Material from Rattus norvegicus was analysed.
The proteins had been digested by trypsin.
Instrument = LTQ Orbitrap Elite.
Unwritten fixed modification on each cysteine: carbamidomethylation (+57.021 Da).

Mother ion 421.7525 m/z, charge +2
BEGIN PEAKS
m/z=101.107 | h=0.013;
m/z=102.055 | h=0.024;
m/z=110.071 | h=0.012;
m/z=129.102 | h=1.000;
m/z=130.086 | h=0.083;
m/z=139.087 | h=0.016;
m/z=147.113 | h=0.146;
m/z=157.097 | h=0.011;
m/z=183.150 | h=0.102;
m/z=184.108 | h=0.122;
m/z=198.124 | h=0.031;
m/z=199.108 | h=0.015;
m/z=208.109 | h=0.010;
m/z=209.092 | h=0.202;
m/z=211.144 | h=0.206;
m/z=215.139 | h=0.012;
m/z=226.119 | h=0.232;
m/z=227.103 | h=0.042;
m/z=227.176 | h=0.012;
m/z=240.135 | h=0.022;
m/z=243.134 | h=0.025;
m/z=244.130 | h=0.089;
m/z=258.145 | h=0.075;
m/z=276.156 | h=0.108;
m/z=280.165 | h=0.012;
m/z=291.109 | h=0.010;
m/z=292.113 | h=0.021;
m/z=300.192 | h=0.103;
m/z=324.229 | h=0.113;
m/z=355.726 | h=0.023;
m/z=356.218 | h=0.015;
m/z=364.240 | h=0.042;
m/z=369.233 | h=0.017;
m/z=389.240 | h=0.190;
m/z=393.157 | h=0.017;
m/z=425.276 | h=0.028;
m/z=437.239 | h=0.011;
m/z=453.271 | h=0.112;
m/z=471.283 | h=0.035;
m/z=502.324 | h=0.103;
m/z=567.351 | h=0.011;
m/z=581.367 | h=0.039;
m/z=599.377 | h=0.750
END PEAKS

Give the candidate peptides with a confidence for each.
DKPLLEK
How sure: 99%
Not ruled out: nothing close

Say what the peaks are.
101.107 -> imm. K | 102.055 -> imm. E | 129.102 -> y1-H2O | 130.086 -> y1-NH3 | 147.113 -> y1 | 183.150 -> int. PL-CO | 211.144 -> int. PL | 215.139 -> int. LE-CO | 226.119 -> b2-H2O | 227.103 -> b2-NH3 | 227.176 -> int. LL | 243.134 -> int. LE | 244.130 -> b2 | 258.145 -> y2-H2O | 276.156 -> y2 | 300.192 -> y5^2 | 324.229 -> int. PLL | 355.726 -> y6-NH3^2 | 356.218 -> int. LLE | 364.240 -> y6^2 | 389.240 -> y3 | 437.239 -> b4-NH3 | 453.271 -> int. PLLE | 502.324 -> y4 | 567.351 -> b5 | 581.367 -> y5-H2O | 599.377 -> y5